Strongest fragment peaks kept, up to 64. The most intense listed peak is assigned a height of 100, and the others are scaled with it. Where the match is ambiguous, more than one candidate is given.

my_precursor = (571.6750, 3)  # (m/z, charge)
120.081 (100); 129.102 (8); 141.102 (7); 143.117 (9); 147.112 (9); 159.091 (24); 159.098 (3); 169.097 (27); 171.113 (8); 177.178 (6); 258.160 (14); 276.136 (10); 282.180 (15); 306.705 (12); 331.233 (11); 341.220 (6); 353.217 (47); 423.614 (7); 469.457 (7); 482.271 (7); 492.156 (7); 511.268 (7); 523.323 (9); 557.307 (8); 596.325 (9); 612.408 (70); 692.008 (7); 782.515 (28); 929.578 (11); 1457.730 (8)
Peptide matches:
* WVGLASVAFGLPAIAIK	probable, 90%
Calculated monoisotopic mass: 1712.0025 Da | Share of listed intensity explained: 85% | Backbone bonds with an ion: 5 of 16 | Neutral mass: 1712.003 Da
Matched peaks: 147.112 (y1), 331.233 (y3), 612.408 (y6), 306.705 (y6^2+), 782.515 (y8), 929.578 (y9), 129.102 (y1-H2O), 596.325 (b6-H2O), 258.160 (a2), 141.102 (int. PA-CO), 143.117 (int. GL-CO), 169.097 (int. PA), 171.113 (int. GL), 276.136 (int. AFG), 282.180 (int. LPA), 341.220 (int. VGLA), 353.217 (int. PAIA), 120.081 (immonium F), 159.091 (immonium W)

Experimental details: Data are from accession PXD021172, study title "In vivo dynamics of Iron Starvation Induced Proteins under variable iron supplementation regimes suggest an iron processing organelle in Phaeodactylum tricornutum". Organism: Phaeodactylum tricornutum. Recorded for this sample: material: cells. Digestion enzyme: trypsin. Spectra from Q Exactive Plus.